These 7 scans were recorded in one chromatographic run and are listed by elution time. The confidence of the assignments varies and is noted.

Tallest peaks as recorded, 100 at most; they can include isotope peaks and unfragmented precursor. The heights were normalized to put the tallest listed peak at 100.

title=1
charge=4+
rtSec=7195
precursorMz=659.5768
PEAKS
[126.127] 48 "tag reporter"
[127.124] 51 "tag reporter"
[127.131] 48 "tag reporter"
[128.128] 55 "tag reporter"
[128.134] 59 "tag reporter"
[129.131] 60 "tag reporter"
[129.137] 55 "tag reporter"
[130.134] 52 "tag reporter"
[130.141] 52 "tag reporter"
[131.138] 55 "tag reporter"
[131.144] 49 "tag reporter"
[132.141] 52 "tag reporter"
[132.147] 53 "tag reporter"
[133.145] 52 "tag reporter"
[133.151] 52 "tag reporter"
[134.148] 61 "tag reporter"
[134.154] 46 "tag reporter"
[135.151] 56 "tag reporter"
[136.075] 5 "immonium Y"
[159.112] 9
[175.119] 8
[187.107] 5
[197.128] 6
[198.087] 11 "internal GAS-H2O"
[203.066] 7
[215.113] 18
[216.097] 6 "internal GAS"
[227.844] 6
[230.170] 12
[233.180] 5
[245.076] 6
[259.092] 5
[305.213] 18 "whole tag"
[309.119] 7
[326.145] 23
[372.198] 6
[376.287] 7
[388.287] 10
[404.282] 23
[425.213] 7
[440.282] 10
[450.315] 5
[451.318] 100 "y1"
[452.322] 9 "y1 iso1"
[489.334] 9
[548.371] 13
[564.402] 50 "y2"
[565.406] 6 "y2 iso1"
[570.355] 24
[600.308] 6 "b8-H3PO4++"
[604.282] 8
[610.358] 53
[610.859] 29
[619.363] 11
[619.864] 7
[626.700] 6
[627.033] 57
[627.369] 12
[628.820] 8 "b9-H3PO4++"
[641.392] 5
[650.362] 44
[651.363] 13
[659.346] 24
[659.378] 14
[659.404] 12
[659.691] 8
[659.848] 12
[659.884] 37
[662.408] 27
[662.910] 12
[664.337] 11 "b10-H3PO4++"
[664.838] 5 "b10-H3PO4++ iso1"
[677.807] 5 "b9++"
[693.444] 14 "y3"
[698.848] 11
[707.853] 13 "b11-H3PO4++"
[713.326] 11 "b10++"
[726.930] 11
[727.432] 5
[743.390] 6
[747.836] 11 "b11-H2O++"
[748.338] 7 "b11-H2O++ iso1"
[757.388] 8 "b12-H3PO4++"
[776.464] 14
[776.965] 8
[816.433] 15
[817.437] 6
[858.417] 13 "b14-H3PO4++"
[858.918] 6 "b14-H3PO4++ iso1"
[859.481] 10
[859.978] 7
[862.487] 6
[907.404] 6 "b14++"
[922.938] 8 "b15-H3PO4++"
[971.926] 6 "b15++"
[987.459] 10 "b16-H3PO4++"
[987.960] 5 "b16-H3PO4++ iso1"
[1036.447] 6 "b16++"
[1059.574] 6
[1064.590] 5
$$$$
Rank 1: [TMTpro]-SQRYS[Phospho]GAYGASVSDEELK[TMTpro]
Reliability: 0.75
Could also be: [TMTpro]-S[Phospho]QRYSGAYGASVSDEELK[TMTpro], 0.25
Precursor neutral mass: 2634.278 Da

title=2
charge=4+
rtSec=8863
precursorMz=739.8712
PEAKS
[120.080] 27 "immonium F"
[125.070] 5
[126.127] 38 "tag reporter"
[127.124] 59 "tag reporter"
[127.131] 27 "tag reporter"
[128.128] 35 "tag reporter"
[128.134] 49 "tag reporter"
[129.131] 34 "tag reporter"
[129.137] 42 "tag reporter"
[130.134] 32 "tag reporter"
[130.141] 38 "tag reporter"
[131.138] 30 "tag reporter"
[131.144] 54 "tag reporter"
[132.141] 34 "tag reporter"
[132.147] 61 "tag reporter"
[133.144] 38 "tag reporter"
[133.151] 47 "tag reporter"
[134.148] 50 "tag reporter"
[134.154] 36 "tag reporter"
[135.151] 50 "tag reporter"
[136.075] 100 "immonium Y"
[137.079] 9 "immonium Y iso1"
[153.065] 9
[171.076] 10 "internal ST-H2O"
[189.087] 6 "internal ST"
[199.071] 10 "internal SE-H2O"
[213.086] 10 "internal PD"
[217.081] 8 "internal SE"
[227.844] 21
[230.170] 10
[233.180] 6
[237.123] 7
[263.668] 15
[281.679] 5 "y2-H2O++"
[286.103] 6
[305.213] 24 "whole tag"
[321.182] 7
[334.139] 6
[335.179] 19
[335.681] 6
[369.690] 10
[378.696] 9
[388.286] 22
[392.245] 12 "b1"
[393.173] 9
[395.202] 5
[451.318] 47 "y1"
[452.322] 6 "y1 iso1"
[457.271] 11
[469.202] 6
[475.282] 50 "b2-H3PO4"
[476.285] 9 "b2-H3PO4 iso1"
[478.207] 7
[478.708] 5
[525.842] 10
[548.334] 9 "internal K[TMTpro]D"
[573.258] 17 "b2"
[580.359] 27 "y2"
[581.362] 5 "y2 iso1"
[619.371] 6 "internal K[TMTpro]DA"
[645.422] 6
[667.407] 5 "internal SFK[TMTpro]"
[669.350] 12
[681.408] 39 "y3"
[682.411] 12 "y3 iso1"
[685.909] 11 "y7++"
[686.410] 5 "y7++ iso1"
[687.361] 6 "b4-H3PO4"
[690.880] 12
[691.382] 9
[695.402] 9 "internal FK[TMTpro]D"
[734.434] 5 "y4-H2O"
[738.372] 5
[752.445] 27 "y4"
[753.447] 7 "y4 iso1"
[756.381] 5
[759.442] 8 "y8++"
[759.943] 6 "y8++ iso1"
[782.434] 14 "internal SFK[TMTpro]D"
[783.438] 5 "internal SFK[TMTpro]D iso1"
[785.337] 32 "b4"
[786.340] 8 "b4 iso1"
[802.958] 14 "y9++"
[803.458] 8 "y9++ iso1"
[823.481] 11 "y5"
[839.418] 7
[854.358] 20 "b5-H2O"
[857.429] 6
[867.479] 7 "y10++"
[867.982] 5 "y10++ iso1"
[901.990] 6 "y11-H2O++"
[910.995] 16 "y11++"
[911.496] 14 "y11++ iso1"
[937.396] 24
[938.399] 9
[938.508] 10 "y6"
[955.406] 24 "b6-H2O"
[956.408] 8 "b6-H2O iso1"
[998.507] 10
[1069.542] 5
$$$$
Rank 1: [TMTpro]-ST[Phospho]PDSTYSESFK[TMTpro]DAATEK[TMTpro]
Reliability: 0.98
Could also be: none in contention
Calculated mass: 2955.4572 Da; Mass error: -0.5 ppm; Precursor neutral mass: 2955.456 Da; Order not fixed by the main ion series: P3-D4, S5-Y7

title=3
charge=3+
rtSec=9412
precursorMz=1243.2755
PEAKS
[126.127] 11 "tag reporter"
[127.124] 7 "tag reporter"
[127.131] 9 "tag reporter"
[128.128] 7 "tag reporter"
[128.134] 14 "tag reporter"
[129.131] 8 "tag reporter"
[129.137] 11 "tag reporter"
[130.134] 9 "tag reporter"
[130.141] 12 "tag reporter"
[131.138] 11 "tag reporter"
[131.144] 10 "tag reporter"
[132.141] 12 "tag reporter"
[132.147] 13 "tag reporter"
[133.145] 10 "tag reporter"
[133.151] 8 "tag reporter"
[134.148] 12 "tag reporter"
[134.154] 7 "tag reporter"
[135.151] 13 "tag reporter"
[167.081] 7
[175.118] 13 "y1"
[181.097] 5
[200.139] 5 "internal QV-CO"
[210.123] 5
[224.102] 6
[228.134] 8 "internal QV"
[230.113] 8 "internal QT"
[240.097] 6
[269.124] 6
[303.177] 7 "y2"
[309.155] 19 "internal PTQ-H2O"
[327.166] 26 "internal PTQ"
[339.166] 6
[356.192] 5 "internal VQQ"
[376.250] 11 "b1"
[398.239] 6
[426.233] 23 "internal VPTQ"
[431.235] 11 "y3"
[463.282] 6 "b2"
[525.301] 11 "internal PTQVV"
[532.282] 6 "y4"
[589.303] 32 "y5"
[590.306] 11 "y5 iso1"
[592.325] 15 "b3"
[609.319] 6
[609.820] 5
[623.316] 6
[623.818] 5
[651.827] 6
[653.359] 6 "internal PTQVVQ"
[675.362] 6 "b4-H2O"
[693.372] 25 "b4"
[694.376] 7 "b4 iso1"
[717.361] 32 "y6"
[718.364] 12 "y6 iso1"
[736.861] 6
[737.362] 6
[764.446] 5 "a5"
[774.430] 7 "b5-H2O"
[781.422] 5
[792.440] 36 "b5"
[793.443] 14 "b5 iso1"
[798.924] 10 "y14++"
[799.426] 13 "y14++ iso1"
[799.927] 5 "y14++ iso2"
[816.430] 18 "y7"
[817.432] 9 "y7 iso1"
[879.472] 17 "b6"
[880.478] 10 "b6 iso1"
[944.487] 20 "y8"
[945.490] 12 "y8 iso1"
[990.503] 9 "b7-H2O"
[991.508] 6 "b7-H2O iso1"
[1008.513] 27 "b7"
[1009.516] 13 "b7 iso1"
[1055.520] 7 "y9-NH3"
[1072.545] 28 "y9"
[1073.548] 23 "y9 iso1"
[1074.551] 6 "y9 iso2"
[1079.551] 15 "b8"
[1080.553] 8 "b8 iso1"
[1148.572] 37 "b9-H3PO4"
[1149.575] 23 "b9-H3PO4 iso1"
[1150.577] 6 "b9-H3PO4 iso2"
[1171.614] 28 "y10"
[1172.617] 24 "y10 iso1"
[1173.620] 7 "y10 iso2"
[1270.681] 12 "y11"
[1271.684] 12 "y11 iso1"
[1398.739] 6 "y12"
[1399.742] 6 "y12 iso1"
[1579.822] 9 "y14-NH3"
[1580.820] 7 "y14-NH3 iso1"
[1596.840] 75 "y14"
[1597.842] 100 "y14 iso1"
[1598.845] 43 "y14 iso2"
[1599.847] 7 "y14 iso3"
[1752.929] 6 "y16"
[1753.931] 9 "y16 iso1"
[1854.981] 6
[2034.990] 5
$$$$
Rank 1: [TMTpro]-ASETVSEAS[Phospho]PGSTASQTGVPTQVVQQVQGTQQR
Reliability: 0.99
Could also be: none in contention
Calculated mass: 3726.8022 Da; Mass error: +0.7 ppm; Precursor neutral mass: 3726.805 Da; Order not fixed by the main ion series: S9-T17, G18-V19, P20-T21

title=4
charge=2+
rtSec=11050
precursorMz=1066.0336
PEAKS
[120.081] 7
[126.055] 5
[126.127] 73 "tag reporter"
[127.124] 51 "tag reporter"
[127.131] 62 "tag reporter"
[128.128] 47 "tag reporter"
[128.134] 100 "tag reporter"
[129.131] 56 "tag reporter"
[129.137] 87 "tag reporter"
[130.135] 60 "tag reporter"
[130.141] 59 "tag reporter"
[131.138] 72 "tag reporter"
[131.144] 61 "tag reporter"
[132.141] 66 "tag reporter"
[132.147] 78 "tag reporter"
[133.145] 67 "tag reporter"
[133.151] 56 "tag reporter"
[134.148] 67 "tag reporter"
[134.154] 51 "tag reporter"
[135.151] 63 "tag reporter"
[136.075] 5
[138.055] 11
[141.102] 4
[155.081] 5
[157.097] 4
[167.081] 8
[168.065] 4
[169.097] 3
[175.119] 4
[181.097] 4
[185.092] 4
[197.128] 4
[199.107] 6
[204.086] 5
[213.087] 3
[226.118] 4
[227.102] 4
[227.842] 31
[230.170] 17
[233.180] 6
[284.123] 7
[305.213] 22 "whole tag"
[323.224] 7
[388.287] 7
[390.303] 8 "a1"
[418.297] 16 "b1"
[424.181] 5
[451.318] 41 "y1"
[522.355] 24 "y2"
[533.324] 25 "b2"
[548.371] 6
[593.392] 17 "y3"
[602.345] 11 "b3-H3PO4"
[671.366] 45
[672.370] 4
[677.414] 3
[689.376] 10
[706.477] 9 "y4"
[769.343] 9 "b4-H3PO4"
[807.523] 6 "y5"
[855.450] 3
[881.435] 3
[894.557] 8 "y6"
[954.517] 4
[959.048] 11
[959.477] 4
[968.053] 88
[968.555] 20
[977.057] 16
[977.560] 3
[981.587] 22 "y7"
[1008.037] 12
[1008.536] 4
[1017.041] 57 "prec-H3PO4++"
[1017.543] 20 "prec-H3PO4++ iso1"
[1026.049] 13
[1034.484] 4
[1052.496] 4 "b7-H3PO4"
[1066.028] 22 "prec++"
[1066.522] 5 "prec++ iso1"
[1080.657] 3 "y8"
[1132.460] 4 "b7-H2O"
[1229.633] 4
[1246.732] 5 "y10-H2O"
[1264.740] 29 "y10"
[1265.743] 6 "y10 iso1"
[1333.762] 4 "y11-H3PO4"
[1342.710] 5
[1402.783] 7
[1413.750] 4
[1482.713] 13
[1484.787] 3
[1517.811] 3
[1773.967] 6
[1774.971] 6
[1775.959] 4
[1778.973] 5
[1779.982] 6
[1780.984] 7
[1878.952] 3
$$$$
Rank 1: [TMTpro]-LDS[Phospho]S[Phospho]PSVSSTLAAK[TMTpro]
Reliability: 0.95
Could also be: none in contention
Calculated mass: 2130.0508 Da; Mass error: +0.9 ppm; Precursor neutral mass: 2130.053 Da; Order not fixed by the main ion series: P5-S6

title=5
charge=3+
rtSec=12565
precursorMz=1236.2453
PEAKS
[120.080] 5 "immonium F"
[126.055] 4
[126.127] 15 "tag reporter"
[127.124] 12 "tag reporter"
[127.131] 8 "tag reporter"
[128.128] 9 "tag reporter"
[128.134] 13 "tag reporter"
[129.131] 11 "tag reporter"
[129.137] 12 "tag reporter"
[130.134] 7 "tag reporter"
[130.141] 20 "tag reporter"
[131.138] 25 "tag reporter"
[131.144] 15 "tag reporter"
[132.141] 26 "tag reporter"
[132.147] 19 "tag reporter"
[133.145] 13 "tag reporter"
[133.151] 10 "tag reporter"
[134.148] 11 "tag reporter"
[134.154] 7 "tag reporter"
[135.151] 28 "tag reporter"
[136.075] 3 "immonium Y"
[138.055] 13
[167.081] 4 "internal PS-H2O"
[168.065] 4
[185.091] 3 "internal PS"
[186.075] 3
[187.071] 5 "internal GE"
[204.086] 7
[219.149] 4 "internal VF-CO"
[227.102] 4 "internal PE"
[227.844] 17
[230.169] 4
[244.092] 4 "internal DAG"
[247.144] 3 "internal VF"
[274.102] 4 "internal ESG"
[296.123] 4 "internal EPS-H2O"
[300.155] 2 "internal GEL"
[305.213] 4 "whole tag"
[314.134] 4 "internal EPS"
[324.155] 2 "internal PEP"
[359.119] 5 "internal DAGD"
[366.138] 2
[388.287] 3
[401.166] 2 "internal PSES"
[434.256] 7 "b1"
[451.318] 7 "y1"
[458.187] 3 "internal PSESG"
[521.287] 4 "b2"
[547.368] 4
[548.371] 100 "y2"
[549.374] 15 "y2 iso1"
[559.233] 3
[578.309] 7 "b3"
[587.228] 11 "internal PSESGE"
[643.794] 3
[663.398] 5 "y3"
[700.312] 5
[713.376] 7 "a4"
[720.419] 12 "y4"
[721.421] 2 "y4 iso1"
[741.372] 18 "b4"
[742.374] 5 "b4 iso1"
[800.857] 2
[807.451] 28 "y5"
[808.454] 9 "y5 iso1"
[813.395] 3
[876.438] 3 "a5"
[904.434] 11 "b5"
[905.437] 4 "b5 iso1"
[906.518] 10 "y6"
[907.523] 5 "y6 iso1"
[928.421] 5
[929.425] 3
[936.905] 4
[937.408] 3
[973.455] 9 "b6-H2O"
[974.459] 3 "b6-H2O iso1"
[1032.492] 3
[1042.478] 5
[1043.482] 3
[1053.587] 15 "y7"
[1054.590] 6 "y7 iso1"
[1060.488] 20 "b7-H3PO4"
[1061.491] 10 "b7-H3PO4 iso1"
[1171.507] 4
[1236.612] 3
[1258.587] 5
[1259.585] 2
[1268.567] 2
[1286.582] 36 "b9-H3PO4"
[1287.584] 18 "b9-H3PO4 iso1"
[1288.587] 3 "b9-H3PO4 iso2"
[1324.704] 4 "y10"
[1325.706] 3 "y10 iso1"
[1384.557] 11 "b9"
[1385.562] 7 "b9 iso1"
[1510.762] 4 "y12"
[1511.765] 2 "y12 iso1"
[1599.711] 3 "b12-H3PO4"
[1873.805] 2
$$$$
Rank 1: [TMTpro]-ESGYYSS[Phospho]PEPSESGELLDAGDVFVSGDPK[TMTpro]
Reliability: 0.60
Could also be: [TMTpro]-ESGYYS[Phospho]SPEPSESGELLDAGDVFVSGDPK[TMTpro], 0.35
Precursor neutral mass: 3705.714 Da

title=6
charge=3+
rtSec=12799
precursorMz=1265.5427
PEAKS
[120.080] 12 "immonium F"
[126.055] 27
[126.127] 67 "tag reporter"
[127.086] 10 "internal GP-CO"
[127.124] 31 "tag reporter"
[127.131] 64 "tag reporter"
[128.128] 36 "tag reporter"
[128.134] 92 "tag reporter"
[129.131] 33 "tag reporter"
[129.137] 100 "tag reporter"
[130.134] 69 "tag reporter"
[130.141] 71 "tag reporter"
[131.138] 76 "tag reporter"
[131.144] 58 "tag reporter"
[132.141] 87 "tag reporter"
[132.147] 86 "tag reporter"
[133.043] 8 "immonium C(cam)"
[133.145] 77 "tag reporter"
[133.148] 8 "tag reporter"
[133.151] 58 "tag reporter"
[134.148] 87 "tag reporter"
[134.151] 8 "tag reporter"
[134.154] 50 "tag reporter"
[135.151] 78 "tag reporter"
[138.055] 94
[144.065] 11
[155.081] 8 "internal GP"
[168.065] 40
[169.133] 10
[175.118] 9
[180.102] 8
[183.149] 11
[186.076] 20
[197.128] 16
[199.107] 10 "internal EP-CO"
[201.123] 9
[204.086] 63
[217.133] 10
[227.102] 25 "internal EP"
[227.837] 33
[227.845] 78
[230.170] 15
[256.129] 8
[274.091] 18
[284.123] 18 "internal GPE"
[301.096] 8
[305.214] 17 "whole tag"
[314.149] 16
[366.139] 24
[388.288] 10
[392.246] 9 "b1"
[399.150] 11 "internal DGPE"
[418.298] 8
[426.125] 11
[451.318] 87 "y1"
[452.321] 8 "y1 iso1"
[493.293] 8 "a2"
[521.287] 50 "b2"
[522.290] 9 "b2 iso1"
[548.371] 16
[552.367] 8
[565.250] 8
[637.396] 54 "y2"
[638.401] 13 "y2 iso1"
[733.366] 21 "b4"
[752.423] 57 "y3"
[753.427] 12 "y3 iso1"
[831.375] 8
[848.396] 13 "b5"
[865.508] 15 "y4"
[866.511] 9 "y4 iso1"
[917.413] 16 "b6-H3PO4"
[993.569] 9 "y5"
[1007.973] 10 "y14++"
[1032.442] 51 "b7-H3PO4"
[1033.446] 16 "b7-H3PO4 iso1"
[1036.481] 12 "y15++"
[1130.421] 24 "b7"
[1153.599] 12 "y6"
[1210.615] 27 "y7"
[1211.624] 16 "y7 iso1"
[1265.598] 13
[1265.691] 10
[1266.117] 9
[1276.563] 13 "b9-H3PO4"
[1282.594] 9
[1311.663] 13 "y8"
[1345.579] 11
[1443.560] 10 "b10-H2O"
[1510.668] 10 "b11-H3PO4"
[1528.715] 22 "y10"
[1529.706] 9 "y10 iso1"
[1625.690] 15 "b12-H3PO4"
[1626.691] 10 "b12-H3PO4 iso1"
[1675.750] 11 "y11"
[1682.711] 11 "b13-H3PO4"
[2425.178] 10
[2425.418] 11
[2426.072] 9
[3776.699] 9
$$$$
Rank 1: [TMTpro]-SEPDDS[Phospho]DPFSFDGPEIM[Oxidation]GC[Carbamidomethyl]TGC[Carbamidomethyl]QIDWK[TMTpro]
Reliability: 0.99
Could also be: none in contention
Calculated mass: 3793.6120 Da; Mass error: -1.5 ppm; Precursor neutral mass: 3793.606 Da; Order not fixed by the main ion series: P3-D4, S6-D7, P8-D12, P14-I16, G18-C19

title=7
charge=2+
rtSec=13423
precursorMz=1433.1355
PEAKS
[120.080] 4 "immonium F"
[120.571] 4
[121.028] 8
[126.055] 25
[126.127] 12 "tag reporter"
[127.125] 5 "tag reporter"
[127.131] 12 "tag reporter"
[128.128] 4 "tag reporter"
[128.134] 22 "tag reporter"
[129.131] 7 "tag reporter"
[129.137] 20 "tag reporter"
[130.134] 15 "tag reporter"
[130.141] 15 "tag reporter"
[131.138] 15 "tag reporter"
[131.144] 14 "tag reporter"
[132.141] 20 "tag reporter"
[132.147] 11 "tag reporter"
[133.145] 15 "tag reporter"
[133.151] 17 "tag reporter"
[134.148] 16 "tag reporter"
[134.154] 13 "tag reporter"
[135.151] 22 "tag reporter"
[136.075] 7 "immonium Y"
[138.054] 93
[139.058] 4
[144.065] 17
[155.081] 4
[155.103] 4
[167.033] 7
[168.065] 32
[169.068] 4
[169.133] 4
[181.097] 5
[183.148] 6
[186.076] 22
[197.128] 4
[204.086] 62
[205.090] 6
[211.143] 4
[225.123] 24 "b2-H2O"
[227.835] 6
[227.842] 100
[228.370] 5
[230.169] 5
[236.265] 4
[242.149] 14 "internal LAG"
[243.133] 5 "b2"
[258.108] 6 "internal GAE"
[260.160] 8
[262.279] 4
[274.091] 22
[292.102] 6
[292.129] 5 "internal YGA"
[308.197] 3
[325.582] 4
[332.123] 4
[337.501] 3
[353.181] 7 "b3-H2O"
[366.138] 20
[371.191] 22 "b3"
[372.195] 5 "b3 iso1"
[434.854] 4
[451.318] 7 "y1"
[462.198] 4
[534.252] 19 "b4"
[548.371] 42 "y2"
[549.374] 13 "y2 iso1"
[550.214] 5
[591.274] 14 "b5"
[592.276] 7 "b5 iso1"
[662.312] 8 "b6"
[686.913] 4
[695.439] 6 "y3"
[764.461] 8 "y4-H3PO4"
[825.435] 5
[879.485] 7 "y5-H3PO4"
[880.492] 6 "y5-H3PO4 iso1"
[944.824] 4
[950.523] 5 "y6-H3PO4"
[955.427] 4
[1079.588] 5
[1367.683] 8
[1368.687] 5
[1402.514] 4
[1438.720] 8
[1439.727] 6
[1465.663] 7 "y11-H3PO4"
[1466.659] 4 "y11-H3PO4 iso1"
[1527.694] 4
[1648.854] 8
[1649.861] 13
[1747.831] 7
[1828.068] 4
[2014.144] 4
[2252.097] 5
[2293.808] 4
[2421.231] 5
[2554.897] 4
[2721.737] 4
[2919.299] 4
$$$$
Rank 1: [Acetyl]-SLQYGAEETPLAGS[Phospho]YGAADS[Phospho]FPK[TMTpro]
Reliability: 0.60
Could also be: [Acetyl]-SLQYGAEETPLAGSY[Phospho]GAADS[Phospho]FPK[TMTpro], 0.35
Precursor neutral mass: 2864.256 Da

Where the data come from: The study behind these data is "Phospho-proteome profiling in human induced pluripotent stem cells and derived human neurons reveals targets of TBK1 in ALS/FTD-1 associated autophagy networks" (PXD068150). Species of origin: Homo sapiens. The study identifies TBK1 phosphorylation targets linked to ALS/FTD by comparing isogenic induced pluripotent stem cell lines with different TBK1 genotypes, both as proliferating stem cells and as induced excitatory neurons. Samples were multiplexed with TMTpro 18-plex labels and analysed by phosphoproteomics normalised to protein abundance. Sample details: method: TMTpro 18-plex, Orbitrap HCD MS2. Peptides were produced with trypsin as the protease. The experiment used HCD for fragmentation.